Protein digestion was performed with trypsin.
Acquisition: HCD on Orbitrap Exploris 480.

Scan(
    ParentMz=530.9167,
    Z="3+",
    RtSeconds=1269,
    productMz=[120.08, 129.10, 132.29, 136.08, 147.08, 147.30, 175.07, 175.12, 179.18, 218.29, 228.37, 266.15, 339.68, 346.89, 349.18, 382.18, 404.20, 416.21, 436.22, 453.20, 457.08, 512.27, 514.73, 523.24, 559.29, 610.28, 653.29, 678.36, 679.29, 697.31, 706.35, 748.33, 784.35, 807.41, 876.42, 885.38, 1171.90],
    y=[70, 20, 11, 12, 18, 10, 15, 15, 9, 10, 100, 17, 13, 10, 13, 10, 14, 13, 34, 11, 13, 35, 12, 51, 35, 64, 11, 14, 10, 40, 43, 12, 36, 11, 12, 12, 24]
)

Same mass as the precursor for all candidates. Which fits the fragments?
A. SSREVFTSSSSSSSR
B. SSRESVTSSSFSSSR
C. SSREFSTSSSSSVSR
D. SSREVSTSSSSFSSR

Chosen: A (SSREVFTSSSSSSSR). Matched b and y fragment ions: 13 for A, 4 for B, 2 for C and 4 for D.

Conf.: near certain, 99%
Interpreted peaks: 175.12 [y1], 349.18 [y3], 436.22 [y4], 523.24 [y5], 610.28 [y6], 697.31 [y7], 784.35 [y8], 885.38 [y9], 175.07 [b2], 559.29 [b5], 706.35 [b6], 807.41 [b7], 404.20 [b7(2+)], 679.29 [y7-18], 876.42 [b8-18], 147.08 [a2], 678.36 [a6], 120.08 [imm F]